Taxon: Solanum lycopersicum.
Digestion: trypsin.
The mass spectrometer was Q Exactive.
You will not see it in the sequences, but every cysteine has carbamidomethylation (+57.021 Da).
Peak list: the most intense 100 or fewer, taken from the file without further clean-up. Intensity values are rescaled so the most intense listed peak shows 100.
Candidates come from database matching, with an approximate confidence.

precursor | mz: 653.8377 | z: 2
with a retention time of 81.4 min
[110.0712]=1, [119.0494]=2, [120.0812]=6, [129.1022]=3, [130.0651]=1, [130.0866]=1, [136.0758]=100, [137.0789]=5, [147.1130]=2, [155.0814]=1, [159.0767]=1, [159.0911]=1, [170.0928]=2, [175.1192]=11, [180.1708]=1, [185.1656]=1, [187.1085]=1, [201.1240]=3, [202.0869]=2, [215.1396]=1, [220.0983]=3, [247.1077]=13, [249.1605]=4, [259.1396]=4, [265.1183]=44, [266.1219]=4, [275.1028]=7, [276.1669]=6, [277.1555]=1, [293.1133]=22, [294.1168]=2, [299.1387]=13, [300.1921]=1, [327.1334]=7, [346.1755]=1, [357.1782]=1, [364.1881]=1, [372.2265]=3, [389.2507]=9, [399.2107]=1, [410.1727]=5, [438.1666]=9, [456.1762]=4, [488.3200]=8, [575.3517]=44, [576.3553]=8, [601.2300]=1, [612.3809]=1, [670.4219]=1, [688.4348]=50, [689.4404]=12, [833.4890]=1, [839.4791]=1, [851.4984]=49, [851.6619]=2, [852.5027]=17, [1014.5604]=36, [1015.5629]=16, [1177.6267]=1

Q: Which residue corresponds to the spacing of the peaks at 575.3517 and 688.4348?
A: Gap of 113.0831 observed, consistent with residue mass 113.0841 for leucine or isoleucine (L/I).

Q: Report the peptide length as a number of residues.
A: 10 residues in total.

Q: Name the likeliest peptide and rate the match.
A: EYYYLSVLTR
Match probability: 0.99

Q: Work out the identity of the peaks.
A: 136.0758: immonium Y | 688.4348: y6 | 851.4984: y7 | 265.1183: a2 | 575.3517: y5 | 1014.5604: y8 | 293.1133: b2 | 852.5027: y7 M+1 | 1015.5629: y8 M+1 | 299.1387: internal YY-CO | 689.4404: y6 M+1 | 175.1192: y1 | 438.1666: b3-H2O | 389.2507: y3 | 576.3553: y5 M+1 | 488.3200: y4 | 327.1334: internal YY | 275.1028: b2-H2O | 276.1669: y2 | 137.0789: immonium Y M+1 | 259.1396: y2-NH3 | 456.1762: b3 | 266.1219: a2 M+1 | 249.1605: internal YL-CO | 372.2265: y3-NH3 | 201.1240: internal LS | 294.1168: b2 M+1 | 670.4219: y6-H2O | 346.1755: internal YLS-H2O | 601.2300: b4-H2O | 1177.6267: y9 | 833.4890: y7-H2O | 300.1921: internal LSV | 277.1555: internal YL | 215.1396: internal LT | 364.1881: internal YLS | 187.1085: internal SV

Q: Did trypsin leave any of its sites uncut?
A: No missed cleavages.

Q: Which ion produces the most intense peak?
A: For m/z 136.0758, the assignment is immonium Y: the immonium ion of tyrosine.

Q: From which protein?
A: Oxygen-evolving enhancer protein 2, chloroplastic (PSBP, P29795), residues 197 to 206.

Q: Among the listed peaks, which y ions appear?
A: y1, y2, y3, y4, y5, y6, y7, y8 and y9.